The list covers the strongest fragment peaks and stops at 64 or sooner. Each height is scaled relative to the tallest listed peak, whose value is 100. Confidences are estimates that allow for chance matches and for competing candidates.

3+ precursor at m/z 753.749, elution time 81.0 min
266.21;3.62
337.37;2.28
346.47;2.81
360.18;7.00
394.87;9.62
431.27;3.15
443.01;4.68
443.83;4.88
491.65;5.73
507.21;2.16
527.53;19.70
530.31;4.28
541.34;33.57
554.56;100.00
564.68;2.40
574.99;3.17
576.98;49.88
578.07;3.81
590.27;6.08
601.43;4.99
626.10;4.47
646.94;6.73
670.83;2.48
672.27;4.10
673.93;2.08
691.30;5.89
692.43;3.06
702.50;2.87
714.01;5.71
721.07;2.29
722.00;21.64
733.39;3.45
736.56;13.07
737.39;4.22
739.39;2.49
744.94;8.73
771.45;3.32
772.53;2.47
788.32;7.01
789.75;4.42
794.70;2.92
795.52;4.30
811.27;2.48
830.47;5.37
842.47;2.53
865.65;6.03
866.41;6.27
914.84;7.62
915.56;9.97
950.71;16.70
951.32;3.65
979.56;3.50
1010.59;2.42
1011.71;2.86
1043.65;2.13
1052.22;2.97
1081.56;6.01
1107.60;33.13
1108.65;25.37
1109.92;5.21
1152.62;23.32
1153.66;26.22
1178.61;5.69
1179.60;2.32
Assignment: [TMT6plex]-LAAC[Methylthio]GPPPVAPPAAVAAVAGGAR
Est. probability: 0.99
Modified residues: a TMT 6/10/11-plex tag on the N-terminus and methylthio (MMTS) blocking on C4 | Chemical formula: C97[13C]4H168N27[15N]O26S2 | Explained intensity: 64% | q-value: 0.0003 | Order not shown by the fragments: L1-G5, P7-V9, G20-R23
Explained peaks: 554.56 y13^2+, 576.98 b10^2+, 541.34 b9^2+, 1107.60 y13, 1108.65 y13 13C, 1152.62 b10, 950.71 b19^2+, 736.56 y17^2+, 394.87 b6^2+, 744.94 b14^2+, 788.32 b6, 360.18 y4, 1081.56 b9, 691.30 b5, 1178.61 y14, 601.43 y7, 530.31 y6, 672.27 y8, 771.45 y9, 431.27 y5, 692.43 b5 13C, 842.47 y10, 1010.59 y12, 1179.60 y14 13C, 673.93 b12^2+

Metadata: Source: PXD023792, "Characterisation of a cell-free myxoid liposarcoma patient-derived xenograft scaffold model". The material is from Homo sapiens. Sample details: material: decellularised tumour scaffold; clinical group: myxoid liposarcoma. Peptides were generated by digestion with trypsin. The measurements used Orbitrap Fusion as the mass spectrometer and CID for fragmentation. Fragment m/z values are accurate only to about 0.5.